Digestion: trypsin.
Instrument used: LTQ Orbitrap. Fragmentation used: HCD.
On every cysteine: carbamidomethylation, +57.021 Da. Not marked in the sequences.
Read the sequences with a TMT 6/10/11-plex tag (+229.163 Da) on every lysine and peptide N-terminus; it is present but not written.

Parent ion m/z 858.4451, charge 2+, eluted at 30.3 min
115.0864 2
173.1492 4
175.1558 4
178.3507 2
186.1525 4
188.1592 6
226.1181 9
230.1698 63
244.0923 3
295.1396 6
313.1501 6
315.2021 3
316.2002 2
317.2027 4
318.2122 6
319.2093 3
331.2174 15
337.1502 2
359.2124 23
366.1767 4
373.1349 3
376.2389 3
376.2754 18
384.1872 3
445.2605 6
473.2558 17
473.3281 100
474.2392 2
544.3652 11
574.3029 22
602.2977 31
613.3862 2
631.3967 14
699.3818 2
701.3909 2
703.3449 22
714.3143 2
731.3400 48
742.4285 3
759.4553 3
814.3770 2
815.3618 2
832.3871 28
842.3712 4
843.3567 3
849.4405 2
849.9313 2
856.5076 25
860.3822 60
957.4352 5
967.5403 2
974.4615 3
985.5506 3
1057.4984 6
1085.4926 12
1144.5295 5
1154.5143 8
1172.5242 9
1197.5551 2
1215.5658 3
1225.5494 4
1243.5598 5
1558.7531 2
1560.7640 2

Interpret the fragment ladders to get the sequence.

The precursor at m/z 858.4451, charge 2+, has a neutral mass of 1714.876 Da.

Beginning at water plus a proton (19.018), read the y ions from the C-terminus:
y1 376.2754: +357.2576 = K(+229.16)
y2 473.3281: +97.0527 = P
y3 544.3652: +71.0371 = A
y4 631.3967: +87.0315 = S
y5 759.4553: +128.0586 = Q
y6 856.5076: +97.0523 = P
y7 985.5506: +129.0430 = E
Intact peptide (MH+) less the final y ion: 730.33 = residues left unassigned

From a start of one proton (1.007), the b ions read from the N-terminal end:
b1 359.2124: +358.2051 = E with the terminal +229.16
b2 473.2558: +114.0434 = N
b3 602.2977: +129.0419 = E
b4 731.3400: +129.0423 = E
b5 860.3822: +129.0422 = E
b6 957.4352: +97.0530 = P
b7 1085.4926: +128.0574 = Q
b8 1172.5242: +87.0316 = S
b9 1243.5598: +71.0356 = A
Last b -> MH+ - H2O (whole peptide): 454.31 = a gap consistent with K(+229.16) + P

The matched peptide reads ENEEEPQSAPK and has a calculated mass of 1714.878 Da.

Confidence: very high
Ion assignments: 226.1181 [internal PQ], 230.1698 [cleaved tag], 244.0923 [internal NE], 295.1396 [internal PQS-H2O], 313.1501 [internal PQS], 331.2174 [a1+], 359.2124 [b1+], 373.1349 [internal NEE], 376.2754 [y1+], 384.1872 [internal PQSA], 445.2605 [a2+], 473.2558 [b2+], 473.3281 [y2+], 544.3652 [y3+], 574.3029 [a3+], 602.2977 [b3+], 613.3862 [y4-H2O+], 631.3967 [y4+], 703.3449 [a4+], 714.3143 [b4-NH3+], 731.3400 [b4+], 742.4285 [y5-NH3+], 759.4553 [y5+], 832.3871 [a5+], 842.3712 [b5-H2O+], 843.3567 [b5-NH3+], 849.4405 [precursor-H2O++], 849.9313 [precursor-NH3++], 856.5076 [y6+], 860.3822 [b5+], 957.4352 [b6+], 967.5403 [y7-H2O+], 985.5506 [y7+], 1057.4984 [a7+], 1085.4926 [b7+], 1144.5295 [a8+], 1154.5143 [b8-H2O+], 1172.5242 [b8+], 1215.5658 [a9+], 1225.5494 [b9-H2O+], 1243.5598 [b9+]